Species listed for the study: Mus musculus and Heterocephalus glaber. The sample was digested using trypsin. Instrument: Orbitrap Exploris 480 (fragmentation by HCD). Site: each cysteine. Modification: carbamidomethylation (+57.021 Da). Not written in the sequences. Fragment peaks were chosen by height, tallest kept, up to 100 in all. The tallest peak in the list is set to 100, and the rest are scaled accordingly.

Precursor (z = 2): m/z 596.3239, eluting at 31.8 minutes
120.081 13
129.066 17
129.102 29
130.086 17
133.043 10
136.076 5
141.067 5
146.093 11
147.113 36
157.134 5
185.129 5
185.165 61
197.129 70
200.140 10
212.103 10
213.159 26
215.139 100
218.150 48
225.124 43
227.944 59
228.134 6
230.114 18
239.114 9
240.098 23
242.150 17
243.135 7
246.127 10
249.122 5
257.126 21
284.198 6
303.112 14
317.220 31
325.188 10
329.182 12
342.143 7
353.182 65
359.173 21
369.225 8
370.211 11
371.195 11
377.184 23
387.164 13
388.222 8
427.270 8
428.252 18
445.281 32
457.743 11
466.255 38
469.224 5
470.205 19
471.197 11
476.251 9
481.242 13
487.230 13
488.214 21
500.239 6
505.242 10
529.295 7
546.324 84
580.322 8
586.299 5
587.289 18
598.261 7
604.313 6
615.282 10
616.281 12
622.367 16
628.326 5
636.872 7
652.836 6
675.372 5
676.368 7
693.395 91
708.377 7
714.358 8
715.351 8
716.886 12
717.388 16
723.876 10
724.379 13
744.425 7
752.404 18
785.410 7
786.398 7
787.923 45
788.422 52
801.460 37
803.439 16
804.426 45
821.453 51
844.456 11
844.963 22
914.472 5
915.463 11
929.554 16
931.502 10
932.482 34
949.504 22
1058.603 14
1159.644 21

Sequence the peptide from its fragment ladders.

The uncharged mass of the precursor at m/z 596.3239 (2+) is 1190.633 Da.

y-ion ladder, read starting at the C-terminus, from H2O plus a proton (19.018):
y1 147.113: +128.095 = K
y2 218.150: +71.037 = A
y3 317.220: +99.070 = V
y4 445.281: +128.061 = Q
y5 546.324: +101.043 = T
y6 693.395: +147.071 = F
y7 821.453: +128.058 = Q
y8 949.504: +128.051 = Q
Remainder from the last y ion to MH+: 242.14 = a mass that would fit E + L/I, or K + N

The b series is read from the N-terminus and starts from a proton (1.007):
b2 243.135: +242.128 = a mass that would fit E + L/I, or K + N
b3 371.195: +128.060 = Q

Sequence with mass gaps: [242.128]QQFTQVAK.

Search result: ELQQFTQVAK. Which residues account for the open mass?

242.128: EL, 242.127 by calculation
The peptide's calculated mass is 1190.630 Da.

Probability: 99%
What each peak is: F immonium 120.081; y(1)-H2O 129.102; y(1)-NH3 130.086; y(1) 147.113; y(2)-H2O 200.140; int. TQ-H2O 212.103; a(2) 215.139; y(2) 218.150; b(2)-H2O 225.124; int. QV 228.134; int. TQ 230.114; int. LQ 242.150; b(2) 243.135; int. FT 249.122; int. QQ 257.126; y(3) 317.220; int. TQV 329.182; b(3)-H2O 353.182; int. QFT-H2O 359.173; int. LQQ 370.211; b(3) 371.195; int. QFT 377.184; y(4)-H2O 427.270; y(4)-NH3 428.252; y(4) 445.281; y(8)-H2O^2+ 466.255; int. FTQV 476.251; b(4)-H2O 481.242; int. QQFT 505.242; y(5)-NH3 529.295; y(5) 546.324; y(6)-NH3 676.368; y(6) 693.395; y(7)-H2O 803.439; y(7)-NH3 804.426; y(7) 821.453; y(8)-H2O 931.502; y(8)-NH3 932.482; y(8) 949.504
Another precursor seems to contribute: VLAACLTEKGAEQLRK (3+), giving b(2) 213.159; b(3) 284.198; y(7) 801.460; y(8) 929.554; y(9) 1058.603; y(10) 1159.644